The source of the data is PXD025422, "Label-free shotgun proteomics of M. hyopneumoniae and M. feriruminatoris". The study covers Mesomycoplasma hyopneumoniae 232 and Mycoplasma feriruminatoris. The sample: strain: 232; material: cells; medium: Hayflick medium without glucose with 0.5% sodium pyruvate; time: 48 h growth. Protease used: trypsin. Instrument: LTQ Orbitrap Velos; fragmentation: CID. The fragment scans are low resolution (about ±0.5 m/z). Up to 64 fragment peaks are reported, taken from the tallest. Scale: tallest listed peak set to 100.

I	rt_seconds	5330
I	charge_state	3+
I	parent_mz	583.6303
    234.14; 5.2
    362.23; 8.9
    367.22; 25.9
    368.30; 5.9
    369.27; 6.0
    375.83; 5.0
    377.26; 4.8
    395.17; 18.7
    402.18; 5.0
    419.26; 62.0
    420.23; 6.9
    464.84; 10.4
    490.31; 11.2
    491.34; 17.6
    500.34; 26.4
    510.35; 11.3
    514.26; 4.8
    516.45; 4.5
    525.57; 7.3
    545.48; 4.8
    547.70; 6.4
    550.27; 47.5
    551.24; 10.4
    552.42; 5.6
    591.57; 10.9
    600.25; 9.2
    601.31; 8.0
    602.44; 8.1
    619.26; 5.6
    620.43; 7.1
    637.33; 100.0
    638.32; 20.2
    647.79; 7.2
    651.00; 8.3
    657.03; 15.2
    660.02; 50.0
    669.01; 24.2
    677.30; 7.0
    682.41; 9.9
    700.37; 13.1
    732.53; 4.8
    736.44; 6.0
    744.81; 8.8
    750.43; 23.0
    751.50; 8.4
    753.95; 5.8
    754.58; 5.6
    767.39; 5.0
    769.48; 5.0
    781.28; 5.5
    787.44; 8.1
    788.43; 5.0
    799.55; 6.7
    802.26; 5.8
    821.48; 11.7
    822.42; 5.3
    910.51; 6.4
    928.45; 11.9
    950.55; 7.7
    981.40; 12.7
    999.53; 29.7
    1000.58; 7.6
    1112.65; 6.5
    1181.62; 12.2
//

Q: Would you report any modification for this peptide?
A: No, there is none to report.

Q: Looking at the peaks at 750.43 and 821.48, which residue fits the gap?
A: Observed 71.05, residue mass 71.04, matched to alanine (A).

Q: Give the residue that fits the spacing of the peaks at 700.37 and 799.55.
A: Taking the difference yields 99.18, in agreement with valine (V), residue mass 99.07.

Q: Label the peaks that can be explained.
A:
- 234.14: y(2)
- 362.23: y(3)
- 419.26: y(4)
- 550.27: y(5)
- 637.33: y(6)
- 750.43: y(7)
- 375.83: y(7)++
- 821.48: y(8)
- 950.55: y(9)
- 669.01: y(13)++
- 753.95: y(15)++
- 700.37: b(7)
- 799.55: b(8)
- 928.45: b(9)
- 464.84: b(9)++
- 999.53: b(10)
- 1112.65: b(11)
- 600.25: b(12)++
- 619.26: y(6)-H2O
- 602.44: y(12)-H2O++
- 660.02: y(13)-H2O++
- 395.17: b(4)-H2O
- 510.35: b(5)-H2O
- 682.41: b(7)-H2O
- 910.51: b(9)-H2O
- 491.34: b(10)-H2O++
- 1181.62: b(12)-H2O
- 591.57: b(12)-H2O++
- 657.03: b(13)-H2O++
- 500.34: b(10)++ or a(5)
- 420.23: y(4) isotope
- 551.24: y(5) isotope
- 638.32: y(6) isotope
- 751.50: y(7) isotope
- 822.42: y(8) isotope
- 1000.58: b(10) isotope

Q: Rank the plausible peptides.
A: ELGIDATVEALSMGQSK
Estimated probability: 0.99

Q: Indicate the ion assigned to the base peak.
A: The m/z 637.33 peak is y(6), meaning the last 6 residues (SMGQSK), charge 1+.

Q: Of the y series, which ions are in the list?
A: y2, y3, y4, y5, y6, y7, y8, y9, y13 and y15.

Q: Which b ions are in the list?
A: b7, b8, b9, b10, b11 and b12.

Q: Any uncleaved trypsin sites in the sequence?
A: None were missed.